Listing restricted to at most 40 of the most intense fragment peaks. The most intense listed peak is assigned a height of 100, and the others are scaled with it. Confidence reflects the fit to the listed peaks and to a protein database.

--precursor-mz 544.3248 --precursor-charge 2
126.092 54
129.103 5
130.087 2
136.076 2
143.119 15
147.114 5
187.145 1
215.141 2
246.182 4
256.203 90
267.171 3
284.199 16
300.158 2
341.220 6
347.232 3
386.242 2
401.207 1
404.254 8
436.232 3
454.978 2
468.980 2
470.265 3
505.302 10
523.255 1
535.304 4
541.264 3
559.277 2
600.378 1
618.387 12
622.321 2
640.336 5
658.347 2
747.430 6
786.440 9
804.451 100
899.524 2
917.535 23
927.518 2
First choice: [Acetyl]-KLGELTGTVK
Conf.: probable
Alternative assignments: nothing close
PTMs: acetylation on the N-terminus
Elemental formula: C48H86N12O16
Calculated monoisotopic mass: 1086.6285 Da
Explained intensity: 80%
Protein: Mitochondrial import inner membrane translocase subunit TIM44 (TIMM44, O43615)
Residues: 121-130
Species: Homo sapiens
Assignments:
126.092 54 <?>
129.103 5 <y1-18>
130.087 2 <y1-17>
136.076 2 <?>
143.119 15 <a1>
147.114 5 <y1>
187.145 1 <internal LT-28>
215.141 2 <internal LT>
246.182 4 <y2>
256.203 90 <a2>
267.171 3 <b2-17>
284.199 16 <b2>
300.158 2 <internal LGE>
341.220 6 <b3>
347.232 3 <y3>
386.242 2 <y4-18>
401.207 1 <internal GELT>
404.254 8 <y4>
436.232 3 <?>
454.978 2 <?>
468.980 2 <?>
470.265 3 <b4>
505.302 10 <y5>
523.255 1 <?>
535.304 4 <?>
541.264 3 <?>
559.277 2 <?>
600.378 1 <y6-18>
618.387 12 <y6>
622.321 2 <?>
640.336 5 <?>
658.347 2 <?>
747.430 6 <y7>
786.440 9 <y8-18>
804.451 100 <y8>
899.524 2 <y9-18>
917.535 23 <y9>
927.518 2 <?>

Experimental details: Sampled organism(s): Homo sapiens. Digested with trypsin. Fragmentation method: HCD.